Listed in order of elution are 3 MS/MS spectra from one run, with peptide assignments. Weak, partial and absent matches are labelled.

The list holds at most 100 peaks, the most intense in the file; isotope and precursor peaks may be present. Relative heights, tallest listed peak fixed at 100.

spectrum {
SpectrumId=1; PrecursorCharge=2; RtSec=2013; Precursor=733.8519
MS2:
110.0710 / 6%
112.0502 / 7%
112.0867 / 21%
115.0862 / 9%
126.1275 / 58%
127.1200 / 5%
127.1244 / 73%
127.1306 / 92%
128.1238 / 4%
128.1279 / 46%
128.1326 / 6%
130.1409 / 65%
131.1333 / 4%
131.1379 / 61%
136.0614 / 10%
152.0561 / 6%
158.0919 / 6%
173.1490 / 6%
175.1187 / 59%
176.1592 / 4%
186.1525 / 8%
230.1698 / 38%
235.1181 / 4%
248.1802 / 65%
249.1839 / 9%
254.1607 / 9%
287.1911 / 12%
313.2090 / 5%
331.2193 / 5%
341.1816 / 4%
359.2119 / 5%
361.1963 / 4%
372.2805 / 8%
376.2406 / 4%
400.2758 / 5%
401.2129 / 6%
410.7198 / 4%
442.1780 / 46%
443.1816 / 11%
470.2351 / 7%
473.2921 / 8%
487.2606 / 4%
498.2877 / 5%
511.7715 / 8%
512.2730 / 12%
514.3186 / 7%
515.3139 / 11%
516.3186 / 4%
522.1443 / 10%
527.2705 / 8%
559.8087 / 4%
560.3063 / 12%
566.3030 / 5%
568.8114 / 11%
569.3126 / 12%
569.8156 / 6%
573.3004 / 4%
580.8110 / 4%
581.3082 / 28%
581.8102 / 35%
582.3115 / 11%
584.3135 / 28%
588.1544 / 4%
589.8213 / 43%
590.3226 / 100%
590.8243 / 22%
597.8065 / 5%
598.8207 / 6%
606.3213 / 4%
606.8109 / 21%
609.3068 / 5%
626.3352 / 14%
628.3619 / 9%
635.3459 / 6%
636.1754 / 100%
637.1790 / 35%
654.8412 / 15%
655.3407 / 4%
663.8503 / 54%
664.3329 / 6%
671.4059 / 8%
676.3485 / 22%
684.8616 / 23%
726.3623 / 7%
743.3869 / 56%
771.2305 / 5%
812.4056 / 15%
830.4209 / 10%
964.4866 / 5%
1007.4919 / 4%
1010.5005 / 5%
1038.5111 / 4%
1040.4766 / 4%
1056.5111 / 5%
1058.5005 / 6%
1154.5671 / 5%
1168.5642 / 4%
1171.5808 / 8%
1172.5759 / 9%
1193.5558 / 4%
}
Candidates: {"[TMT6plex]-GLNNDS[Phospho]PERR": "99%"}
Source protein: SLIT-ROBO Rho GTPase-activating protein 1 (SRGAP1, Q7Z6B7) | Precursor neutral mass: 1465.689 Da
Interpreted peaks:
y1	175.1187
y2	331.2193
b1	287.1911
b2	400.2758
b3	514.3186
b4	628.3619
b5	743.3869
y1-NH3	158.0919
y2-H2O	313.2090
y5-H3PO4	626.3352
b5-NH3	726.3623
b6-H3PO4	812.4056
b8-H3PO4	1038.5111
b9-H3PO4^2	597.8065
a2	372.2805
parent-H3PO4^2	684.8616
imm. R-NH3	112.0867
intact tag	230.1698
tag reporter	126.1275
tag reporter	127.1200
tag reporter	127.1244
tag reporter	127.1306
tag reporter	128.1238
tag reporter	128.1279
tag reporter	128.1326
tag reporter	130.1409
tag reporter	131.1333
tag reporter	131.1379

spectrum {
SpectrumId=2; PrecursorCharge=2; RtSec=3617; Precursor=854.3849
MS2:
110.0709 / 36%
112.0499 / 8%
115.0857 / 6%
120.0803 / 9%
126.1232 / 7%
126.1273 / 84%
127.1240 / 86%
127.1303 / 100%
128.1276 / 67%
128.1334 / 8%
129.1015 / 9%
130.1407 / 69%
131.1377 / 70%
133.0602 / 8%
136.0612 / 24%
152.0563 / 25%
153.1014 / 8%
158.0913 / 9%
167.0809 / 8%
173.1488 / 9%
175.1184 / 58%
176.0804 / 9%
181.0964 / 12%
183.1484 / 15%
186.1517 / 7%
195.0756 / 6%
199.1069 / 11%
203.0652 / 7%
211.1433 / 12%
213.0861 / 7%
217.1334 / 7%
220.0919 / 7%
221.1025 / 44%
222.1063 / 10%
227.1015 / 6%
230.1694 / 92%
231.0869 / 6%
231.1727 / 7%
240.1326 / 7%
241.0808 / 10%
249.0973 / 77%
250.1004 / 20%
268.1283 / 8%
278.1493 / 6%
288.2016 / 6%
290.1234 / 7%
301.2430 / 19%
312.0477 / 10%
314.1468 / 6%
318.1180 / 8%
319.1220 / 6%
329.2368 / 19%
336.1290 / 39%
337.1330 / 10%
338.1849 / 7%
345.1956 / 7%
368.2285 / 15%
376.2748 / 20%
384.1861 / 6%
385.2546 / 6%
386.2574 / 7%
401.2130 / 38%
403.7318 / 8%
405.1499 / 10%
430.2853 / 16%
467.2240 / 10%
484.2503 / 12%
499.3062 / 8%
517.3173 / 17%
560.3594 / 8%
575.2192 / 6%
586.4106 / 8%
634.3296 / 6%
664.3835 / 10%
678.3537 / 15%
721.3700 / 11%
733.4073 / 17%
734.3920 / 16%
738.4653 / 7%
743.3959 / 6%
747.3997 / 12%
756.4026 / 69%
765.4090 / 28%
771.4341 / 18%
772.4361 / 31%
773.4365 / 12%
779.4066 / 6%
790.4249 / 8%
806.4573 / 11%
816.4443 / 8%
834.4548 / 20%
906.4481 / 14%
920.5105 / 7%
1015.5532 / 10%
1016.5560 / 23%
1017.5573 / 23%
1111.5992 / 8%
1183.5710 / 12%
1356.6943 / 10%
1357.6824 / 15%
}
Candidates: {"[TMT6plex]-VTSFS[Phospho]TPPT[Phospho]PER": "80%", "[TMT6plex]-VTSFST[Phospho]PPT[Phospho]PER": "20%"}
The doubt is over which residue is modified.
Source protein: Uncharacterized protein KIAA0930 (KIAA0930, Q6ICG6) | Precursor neutral mass: 1706.755 Da
Interpreted peaks (best match):
y1	175.1184
y3	401.2130
b1	329.2368
b2	430.2853
b3	517.3173
b4	664.3835
y1-NH3	158.0913
y3-NH3	384.1861
y4-H3PO4	484.2503
y6-H3PO4	678.3537
y7-H3PO4	779.4066
b3-H2O	499.3062
b5-H3PO4	733.4073
b6-H3PO4	834.4548
a1	301.2430
imm. F	120.0803
intact tag	230.1694
tag reporter	126.1232
tag reporter	126.1273
tag reporter	127.1240
tag reporter	127.1303
tag reporter	128.1276
tag reporter	128.1334
tag reporter	130.1407
tag reporter	131.1377
intact tag iso1	231.1727

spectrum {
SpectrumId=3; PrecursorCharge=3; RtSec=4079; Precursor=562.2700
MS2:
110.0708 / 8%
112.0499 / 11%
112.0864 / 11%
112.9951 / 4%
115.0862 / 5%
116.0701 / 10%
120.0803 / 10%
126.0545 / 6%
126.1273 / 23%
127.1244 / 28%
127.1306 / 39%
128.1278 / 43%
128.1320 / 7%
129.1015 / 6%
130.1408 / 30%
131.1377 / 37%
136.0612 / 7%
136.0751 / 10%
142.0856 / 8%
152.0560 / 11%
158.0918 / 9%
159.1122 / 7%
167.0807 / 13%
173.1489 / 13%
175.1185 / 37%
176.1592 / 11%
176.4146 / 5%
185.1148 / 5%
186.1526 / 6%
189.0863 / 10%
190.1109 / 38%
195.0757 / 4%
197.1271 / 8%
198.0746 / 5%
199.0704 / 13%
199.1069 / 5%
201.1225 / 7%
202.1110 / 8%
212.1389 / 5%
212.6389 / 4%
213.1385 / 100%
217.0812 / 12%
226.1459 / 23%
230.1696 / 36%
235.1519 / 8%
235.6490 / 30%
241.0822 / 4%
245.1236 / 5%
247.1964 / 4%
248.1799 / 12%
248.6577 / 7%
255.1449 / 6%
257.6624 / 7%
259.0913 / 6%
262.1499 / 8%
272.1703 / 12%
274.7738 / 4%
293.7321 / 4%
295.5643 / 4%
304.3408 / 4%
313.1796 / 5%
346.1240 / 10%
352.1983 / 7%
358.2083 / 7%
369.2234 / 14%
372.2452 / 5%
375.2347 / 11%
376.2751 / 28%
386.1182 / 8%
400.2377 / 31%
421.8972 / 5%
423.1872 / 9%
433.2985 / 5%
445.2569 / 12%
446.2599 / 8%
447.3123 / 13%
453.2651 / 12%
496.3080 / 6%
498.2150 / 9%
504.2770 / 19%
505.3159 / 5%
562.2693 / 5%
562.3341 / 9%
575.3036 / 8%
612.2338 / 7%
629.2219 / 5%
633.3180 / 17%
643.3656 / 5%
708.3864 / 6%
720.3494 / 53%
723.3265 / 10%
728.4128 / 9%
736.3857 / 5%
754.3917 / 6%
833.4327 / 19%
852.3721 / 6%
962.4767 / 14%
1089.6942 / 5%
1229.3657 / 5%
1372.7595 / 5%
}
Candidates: {"[TMT6plex]-TS[Phospho]PQELSEELSR": "85%", "[TMT6plex]-T[Phospho]SPQELSEELSR": "15%"}
The doubt is over which residue is modified.
Source protein: E3 ubiquitin-protein ligase NEDD4-like (NEDD4L, Q96PU5) | Precursor neutral mass: 1683.788 Da
Interpreted peaks (best match):
y1	175.1185
y2	262.1499
y3	375.2347
y4	504.2770
y5	633.3180
y6	720.3494
y7	833.4327
y8	962.4767
b2	498.2150
b4	723.3265
b5	852.3721
y1-NH3	158.0918
y2-NH3	245.1236
y3-NH3	358.2083
b2-H3PO4	400.2377
b5-H3PO4	754.3917
parent^3	562.2693
internal-SEE	346.1240
imm. R-NH3	112.0864
intact tag	230.1696
tag reporter	126.1273
tag reporter	127.1244
tag reporter	127.1306
tag reporter	128.1278
tag reporter	128.1320
tag reporter	130.1408
tag reporter	131.1377

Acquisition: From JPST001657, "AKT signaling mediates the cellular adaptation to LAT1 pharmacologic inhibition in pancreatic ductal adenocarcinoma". The specimen is from Homo sapiens. Proteins were cut into peptides with trypsin. Recorded on Q Exactive.